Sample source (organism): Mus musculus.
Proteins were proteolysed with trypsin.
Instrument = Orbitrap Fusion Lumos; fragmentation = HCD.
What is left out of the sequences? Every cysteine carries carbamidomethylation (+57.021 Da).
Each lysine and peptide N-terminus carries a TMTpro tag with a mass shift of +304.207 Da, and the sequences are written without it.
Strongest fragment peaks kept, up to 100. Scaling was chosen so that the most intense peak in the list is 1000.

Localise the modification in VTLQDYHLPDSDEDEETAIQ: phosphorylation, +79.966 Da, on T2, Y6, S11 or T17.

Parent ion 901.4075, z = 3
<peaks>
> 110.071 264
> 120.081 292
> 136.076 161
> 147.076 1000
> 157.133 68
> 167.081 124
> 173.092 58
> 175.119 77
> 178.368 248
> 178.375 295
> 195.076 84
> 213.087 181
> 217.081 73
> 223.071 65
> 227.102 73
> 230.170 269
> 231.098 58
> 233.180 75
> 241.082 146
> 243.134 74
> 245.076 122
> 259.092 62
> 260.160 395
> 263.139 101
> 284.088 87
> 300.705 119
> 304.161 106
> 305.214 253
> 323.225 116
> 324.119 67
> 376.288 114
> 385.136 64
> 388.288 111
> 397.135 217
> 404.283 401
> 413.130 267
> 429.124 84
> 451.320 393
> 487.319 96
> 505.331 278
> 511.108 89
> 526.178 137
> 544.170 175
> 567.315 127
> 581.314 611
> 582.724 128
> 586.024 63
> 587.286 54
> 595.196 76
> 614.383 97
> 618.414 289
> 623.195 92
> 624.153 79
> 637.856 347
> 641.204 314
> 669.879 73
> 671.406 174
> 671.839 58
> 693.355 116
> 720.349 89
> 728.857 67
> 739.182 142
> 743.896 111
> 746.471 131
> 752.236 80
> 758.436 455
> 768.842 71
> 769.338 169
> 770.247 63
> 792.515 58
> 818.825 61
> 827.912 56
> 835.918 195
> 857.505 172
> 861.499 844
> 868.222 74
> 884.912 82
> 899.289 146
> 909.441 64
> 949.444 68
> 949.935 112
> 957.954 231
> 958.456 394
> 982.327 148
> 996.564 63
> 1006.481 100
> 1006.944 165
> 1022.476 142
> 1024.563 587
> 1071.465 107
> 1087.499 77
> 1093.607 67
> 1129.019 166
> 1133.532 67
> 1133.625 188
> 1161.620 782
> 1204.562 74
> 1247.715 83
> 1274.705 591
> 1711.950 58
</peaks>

Assigned site S11: VTLQDYHLPDS[Phospho]DEDEETAIQ. The site that agrees with b(7)++ at 581.314, b(7)+ at 1161.620 and b(8)+ at 1274.705 is S11 and not Y6. There is a fit between b(12)++ at 884.912, b(14)++ at 1006.944 and b(15)++ at 1071.465 and S11, and none between b(12)++ at 884.912, b(14)++ at 1006.944 and b(15)++ at 1071.465 and T17. Localization to S11 is in line with b(7)++ at 581.314, b(5)+ at 861.499 and b(7)+ at 1161.620; localization to T2 is not.

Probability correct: 99%
Ion assignments:
110.071	immonium H
136.076	immonium Y
147.076	y(1)+
173.092	int. TA
213.087	int. PD
217.081	int. DE-CO
231.098	int. ET
241.082	int. EE-H2O
243.134	y(2)-NH3+
245.076	int. DE
259.092	int. EE
260.160	y(2)+
305.214	cleaved tag
376.288	a(1)+
404.283	b(1)+
487.319	b(2)-H2O+
505.331	b(2)+
581.314	b(7)++
618.414	b(3)+
624.153	int. PDS[Phospho]DE
637.856	b(8)++
739.182	int. PDS[Phospho]DED
743.896	b(10)++
746.471	b(4)+
835.918	b(12)-H3PO4++
861.499	b(5)+
884.912	b(12)++
957.954	b(14)-H3PO4++
958.456	b(14)-H3PO4++ isotope
996.564	a(6)+
1006.944	b(14)++
1022.476	b(15)-H3PO4++
1024.563	b(6)+
1071.465	b(15)++
1133.625	a(7)+
1161.620	b(7)+
1274.705	b(8)+